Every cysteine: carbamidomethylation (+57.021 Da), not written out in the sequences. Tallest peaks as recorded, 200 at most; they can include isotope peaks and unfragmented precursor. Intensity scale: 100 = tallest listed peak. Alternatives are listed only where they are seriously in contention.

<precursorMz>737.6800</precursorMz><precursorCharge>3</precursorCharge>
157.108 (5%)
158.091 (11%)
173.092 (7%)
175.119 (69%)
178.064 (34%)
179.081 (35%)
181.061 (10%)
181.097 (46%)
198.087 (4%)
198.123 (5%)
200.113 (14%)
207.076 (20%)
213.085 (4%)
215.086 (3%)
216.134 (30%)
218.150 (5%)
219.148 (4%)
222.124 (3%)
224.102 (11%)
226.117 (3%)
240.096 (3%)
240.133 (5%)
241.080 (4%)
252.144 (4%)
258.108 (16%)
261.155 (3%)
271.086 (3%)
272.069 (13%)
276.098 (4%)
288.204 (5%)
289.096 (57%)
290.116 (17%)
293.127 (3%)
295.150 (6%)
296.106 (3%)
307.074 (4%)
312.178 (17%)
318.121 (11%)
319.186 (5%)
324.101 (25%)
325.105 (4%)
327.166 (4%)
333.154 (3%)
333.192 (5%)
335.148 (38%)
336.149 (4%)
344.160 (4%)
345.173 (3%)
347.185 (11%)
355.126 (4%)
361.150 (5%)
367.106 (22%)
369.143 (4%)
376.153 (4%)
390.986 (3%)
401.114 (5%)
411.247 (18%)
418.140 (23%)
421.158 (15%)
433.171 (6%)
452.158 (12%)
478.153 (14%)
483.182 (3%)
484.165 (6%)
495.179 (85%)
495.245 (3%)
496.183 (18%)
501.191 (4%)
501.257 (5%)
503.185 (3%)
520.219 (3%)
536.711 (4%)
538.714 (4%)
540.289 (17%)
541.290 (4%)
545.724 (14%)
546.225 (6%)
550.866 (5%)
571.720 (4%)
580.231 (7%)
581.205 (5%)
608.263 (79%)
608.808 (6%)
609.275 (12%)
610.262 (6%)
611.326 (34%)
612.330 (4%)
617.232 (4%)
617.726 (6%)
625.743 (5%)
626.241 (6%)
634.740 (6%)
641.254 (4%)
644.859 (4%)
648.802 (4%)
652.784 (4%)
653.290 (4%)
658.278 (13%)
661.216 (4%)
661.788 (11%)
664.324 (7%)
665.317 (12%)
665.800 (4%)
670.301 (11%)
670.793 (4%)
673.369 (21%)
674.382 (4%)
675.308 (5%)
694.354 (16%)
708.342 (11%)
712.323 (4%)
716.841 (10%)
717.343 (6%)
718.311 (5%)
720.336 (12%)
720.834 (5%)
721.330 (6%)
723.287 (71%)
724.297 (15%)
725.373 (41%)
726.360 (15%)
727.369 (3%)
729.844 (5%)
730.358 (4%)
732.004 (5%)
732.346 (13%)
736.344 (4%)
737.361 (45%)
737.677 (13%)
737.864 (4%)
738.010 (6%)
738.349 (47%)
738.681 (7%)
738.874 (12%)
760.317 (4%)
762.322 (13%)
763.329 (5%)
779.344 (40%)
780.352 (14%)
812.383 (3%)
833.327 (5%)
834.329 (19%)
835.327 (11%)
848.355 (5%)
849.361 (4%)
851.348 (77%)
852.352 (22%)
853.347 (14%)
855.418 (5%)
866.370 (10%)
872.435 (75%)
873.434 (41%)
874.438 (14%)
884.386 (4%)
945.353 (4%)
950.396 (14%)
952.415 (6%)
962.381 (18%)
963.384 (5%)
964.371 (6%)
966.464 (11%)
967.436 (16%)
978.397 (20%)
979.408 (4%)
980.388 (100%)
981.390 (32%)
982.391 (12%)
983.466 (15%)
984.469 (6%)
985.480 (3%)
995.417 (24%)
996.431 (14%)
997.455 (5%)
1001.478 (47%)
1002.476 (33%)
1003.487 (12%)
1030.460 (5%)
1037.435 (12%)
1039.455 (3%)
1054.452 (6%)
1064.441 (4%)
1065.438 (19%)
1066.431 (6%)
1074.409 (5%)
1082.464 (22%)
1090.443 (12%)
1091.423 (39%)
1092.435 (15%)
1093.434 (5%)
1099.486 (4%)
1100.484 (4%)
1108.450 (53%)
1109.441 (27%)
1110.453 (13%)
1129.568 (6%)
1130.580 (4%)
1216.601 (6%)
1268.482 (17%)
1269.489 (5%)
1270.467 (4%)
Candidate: (+43.01)-RFPGYDSESKEFNAEVHR
Confidence: 99%
Precursor mass error: +1.8 ppm | Share of listed intensity explained: 30% | Cleavages seen: 17 of 17 | Source protein: Large ribosomal subunit protein uL18 (RPL5, P46777) | Species: Homo sapiens
Fragment annotation: 175.119 y1; 312.178 y2; 411.247 y3; 540.289 y4; 611.326 y5; 725.373 y6; 872.435 y7; 1001.478 y8; 1129.568 y9; 1216.601 y10; 608.808 y10^2; 716.841 y12^2; 884.386 y15^2; 200.113 b1; 347.185 b2; 501.257 b4; 664.324 b5; 779.344 b6; 866.370 b7; 995.417 b8; 1082.464 b9; 670.301 b11^2; 157.108 y1-H2O; 158.091 y1-NH3; 295.150 y2-NH3; 708.342 y6-NH3; 855.418 y7-NH3; 983.466 y8-H2O; 997.455 y17-H2O^2; 762.322 b6-NH3; 848.355 b7-H2O; 978.397 b8-NH3; 1064.441 b9-H2O; 1065.438 b9-NH3; 661.788 b11-NH3^2; 319.186 a2; 1054.452 a9; 732.004 parent-NH3^3; 737.677 parent^3; 333.154 int FNA; 433.171 int PGYD; 541.290 y4 iso1; 612.330 y5 iso1; 717.343 y12^2 iso1; 738.010 parent^3 iso1; 763.329 b6-NH3 iso1; 780.352 b6 iso1; 849.361 b7-H2O iso1; 873.434 y7 iso1; 874.438 y7 iso2; 979.408 b8-NH3 iso1; 984.469 y8-H2O iso1; 985.480 y8-H2O iso2; 1002.476 y8 iso1; 1003.487 y8 iso2; 1130.580 y9 iso1

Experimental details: Source organism: Homo sapiens. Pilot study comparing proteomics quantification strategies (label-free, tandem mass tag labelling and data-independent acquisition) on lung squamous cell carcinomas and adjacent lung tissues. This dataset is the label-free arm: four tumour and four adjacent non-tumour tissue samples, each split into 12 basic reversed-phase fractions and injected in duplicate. Conditions of this sample: material: lung tissue; clinical group: lung squamous cell carcinoma tumor; method: label-free LC-MS/MS, Q Exactive, basic reversed-phase fractionation; fraction: bRPLC fraction 10. Peptides were produced with trypsin as the protease. The fragments were produced by HCD.